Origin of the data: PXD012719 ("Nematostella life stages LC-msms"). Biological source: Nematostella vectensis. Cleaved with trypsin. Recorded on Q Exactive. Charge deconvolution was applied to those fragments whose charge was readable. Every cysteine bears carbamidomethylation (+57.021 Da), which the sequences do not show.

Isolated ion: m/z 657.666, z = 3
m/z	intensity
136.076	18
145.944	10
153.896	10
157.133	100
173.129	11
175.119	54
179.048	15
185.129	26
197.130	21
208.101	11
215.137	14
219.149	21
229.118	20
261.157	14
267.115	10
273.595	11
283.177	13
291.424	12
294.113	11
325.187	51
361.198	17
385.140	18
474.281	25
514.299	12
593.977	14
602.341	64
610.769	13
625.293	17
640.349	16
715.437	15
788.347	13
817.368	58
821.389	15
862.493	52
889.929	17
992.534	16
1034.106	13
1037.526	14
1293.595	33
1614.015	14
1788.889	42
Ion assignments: 175.119 is y1 | 361.198 is y2 | 474.281 is y3 | 602.341 is y4 | 862.493 is y6 | 185.129 is b2 | 157.133 is a2
Candidates:
- ALTCGFSSGVEFLQLWR [90%]
Molecular formula: C90H135N23O25S
Bond coverage: 6 of 16